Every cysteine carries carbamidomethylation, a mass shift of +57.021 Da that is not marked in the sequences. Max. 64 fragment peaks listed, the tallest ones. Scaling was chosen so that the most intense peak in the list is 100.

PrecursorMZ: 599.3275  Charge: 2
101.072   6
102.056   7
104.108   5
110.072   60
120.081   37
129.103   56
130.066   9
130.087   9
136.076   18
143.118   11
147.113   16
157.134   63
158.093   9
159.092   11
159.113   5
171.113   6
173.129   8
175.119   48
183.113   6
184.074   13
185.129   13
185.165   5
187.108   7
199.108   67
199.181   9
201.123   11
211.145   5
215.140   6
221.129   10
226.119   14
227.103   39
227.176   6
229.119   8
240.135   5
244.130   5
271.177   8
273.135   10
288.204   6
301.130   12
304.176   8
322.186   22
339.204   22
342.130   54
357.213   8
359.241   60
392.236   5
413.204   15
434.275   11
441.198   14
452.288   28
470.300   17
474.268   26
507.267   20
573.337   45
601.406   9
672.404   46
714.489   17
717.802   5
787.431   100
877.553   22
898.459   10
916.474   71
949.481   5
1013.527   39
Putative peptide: ALPEDVVDALR
Confidence in the match: near certain, 99%
Modified residues: none
Monoisotopic mass: 1196.6401 Da
Cleavages seen: 9 of 10
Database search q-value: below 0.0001
Source protein: Small ribosomal subunit protein mS29 (rsm23, Q7SD06)
Taxon: Neurospora crassa
Residues whose order the peaks leave open: A1-L2
Matched peaks: 175.119: y1; 288.204: y2; 359.241: y3; 474.268: y4; 573.337: y5; 672.404: y6; 787.431: y7; 916.474: y8; 1013.527: y9; 507.267: y9²⁺; 185.129: b2; 158.093: y1-NH3; 271.177: y2-NH3; 898.459: y8-H2O; 157.134: a2; 199.108: int PE-CO; 211.145: int LP; 227.103: int PE; 342.130: int PED; 441.198: int PEDV; 102.056: imm. E

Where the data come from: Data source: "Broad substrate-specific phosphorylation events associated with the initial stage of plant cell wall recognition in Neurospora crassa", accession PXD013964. The analysed material came from Neurospora crassa. Experimental condition: strain: FGSC 2489; genotype: wild type; medium: Vogel's salts, pre-grown on 2% sucrose; treatment: D-galacturonic acid + L-rhamnose; dose: 1 mM each; time: 2 minute. Digestion of the proteins employed trypsin. The instrument in this experiment was Q Exactive.